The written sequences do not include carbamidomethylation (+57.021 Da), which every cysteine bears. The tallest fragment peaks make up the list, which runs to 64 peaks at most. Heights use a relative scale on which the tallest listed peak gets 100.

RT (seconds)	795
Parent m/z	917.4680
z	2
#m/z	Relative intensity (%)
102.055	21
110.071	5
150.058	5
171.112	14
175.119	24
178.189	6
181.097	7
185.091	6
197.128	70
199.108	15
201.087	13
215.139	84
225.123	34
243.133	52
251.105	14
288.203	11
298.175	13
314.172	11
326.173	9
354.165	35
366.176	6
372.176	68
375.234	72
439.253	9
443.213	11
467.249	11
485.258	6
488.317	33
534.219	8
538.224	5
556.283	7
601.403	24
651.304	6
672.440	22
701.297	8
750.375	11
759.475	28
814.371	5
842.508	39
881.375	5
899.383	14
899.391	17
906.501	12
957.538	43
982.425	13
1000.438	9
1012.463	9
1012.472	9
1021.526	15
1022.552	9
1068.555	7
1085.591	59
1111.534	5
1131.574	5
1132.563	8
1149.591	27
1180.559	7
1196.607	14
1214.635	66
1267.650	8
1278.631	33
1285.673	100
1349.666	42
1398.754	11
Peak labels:
175.12,y1
288.20,y2
375.23,y3
488.32,y4
601.40,y5
672.44,y6
759.48,y7
906.50,y8
1021.53,y9
1149.59,y10
1278.63,y11
1349.67,y12
243.13,b2
372.18,b3
485.26,b4
842.51,y8-CH4SO
957.54,y9-CH4SO
1085.59,y10-CH4SO
1131.57,y10-H2O
1132.56,y10-NH3
1214.64,y11-CH4SO
1285.67,y12-CH4SO
1398.75,y13-CH4SO
225.12,b2-H2O
354.17,b3-H2O
467.25,b4-H2O
102.06,a1
215.14,a2
201.09,internal AE
314.17,internal EIA
443.21,internal EIAE
Likeliest peptide: EIEIAEQDM(ox)SALISLR (confidence 99%)
Modified residues: oxidation on M9 | Theoretical neutral mass: 1832.9190 Da | Error: +1.3 ppm | Share of listed intensity explained: 74% | Backbone bonds with an ion: 14 of 15 | Residues whose order the peaks leave open: E1-I2

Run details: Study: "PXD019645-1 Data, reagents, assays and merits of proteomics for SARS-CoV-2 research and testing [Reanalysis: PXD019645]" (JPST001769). Protein cleavage by trypsin. Recorded on Orbitrap Fusion Lumos.